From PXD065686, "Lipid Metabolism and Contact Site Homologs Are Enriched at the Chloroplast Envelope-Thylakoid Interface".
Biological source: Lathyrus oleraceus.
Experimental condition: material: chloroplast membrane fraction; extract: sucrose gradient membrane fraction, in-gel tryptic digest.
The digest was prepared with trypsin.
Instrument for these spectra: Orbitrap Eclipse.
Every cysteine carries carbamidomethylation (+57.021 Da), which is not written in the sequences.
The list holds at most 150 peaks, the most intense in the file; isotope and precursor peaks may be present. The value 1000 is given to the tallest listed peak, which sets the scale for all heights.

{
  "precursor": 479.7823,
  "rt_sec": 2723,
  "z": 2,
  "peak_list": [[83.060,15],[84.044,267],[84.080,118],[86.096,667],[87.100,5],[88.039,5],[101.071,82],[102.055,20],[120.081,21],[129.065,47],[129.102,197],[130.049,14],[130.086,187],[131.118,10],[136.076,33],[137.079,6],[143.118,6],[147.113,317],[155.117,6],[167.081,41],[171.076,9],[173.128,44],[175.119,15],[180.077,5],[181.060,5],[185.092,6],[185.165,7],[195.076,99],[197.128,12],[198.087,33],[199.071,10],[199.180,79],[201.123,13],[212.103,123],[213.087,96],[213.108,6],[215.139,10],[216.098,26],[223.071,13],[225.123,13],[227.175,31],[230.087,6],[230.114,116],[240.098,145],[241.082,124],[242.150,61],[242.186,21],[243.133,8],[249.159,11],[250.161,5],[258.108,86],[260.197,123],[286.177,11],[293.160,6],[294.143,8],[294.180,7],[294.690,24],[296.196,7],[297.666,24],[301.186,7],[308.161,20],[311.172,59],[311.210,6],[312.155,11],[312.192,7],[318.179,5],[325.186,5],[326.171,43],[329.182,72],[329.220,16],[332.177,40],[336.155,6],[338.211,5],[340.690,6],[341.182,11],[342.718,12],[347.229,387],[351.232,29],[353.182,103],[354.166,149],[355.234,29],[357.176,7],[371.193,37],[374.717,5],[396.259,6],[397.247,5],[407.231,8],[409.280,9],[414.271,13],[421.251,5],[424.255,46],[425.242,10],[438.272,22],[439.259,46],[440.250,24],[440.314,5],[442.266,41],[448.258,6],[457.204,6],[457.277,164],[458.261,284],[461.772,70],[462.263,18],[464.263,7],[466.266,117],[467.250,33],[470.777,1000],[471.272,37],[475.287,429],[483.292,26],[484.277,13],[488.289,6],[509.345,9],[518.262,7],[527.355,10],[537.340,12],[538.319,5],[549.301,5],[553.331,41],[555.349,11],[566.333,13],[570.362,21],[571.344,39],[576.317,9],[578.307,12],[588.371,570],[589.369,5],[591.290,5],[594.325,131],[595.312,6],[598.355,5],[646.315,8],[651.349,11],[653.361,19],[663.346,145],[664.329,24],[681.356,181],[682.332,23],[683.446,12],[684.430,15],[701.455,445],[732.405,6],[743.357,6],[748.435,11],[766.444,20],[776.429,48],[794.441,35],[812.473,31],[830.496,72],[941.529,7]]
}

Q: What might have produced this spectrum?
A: {"QELLQSLK": "near certain, 99%"}

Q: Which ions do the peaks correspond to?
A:
m/z 84.044: E-H2O immonium
m/z 84.080: K-NH3 immonium
m/z 86.096: L/I immonium
m/z 87.100: L/I immonium 13C
m/z 101.071: a1
m/z 102.055: E immonium
m/z 129.102: y1-H2O
m/z 130.086: y1-NH3
m/z 147.113: y1
m/z 173.128: internal SL-CO
m/z 198.087: internal QS-H2O
m/z 199.180: internal LL-CO
m/z 201.123: internal SL
m/z 215.139: internal EL-CO
m/z 216.098: internal QS
m/z 225.123: internal EL-H2O
m/z 227.175: internal LL
m/z 230.114: a2
m/z 240.098: b2-H2O
m/z 241.082: b2-NH3
m/z 242.150: internal LQ
m/z 242.186: y2-H2O
m/z 243.133: internal EL
m/z 258.108: b2
m/z 260.197: y2
m/z 286.177: y5-NH3++
m/z 294.690: y5++
m/z 311.172: internal LQS-H2O
m/z 329.182: internal LQS
m/z 329.220: y3-H2O
m/z 342.718: y6-NH3++
m/z 347.229: y3
m/z 351.232: y6++
m/z 353.182: b3-H2O
m/z 354.166: b3-NH3
m/z 355.234: internal LLQ
m/z 371.193: b3
m/z 442.266: internal LLQS
m/z 457.277: y4-H2O
m/z 458.261: y4-NH3
m/z 466.266: b4-H2O
m/z 467.250: b4-NH3
m/z 470.777: p-H2O++
m/z 471.272: p-NH3++
m/z 475.287: y4
m/z 484.277: b4
m/z 570.362: y5-H2O
m/z 571.344: y5-NH3
m/z 588.371: y5
m/z 589.369: y5 13C
m/z 594.325: b5-H2O
m/z 595.312: b5-NH3
m/z 681.356: b6-H2O
m/z 683.446: y6-H2O
m/z 684.430: y6-NH3
m/z 701.455: y6
m/z 794.441: b7-H2O
m/z 830.496: y7

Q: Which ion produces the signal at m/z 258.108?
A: m/z 258.108 is assigned as b2, that is, the first 2 residues (QE), charge 1+.

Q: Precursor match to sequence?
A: The calculated m/z equals 479.7820; accordingly, the error equals +0.6 ppm.

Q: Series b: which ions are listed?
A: b2, b3 and b4.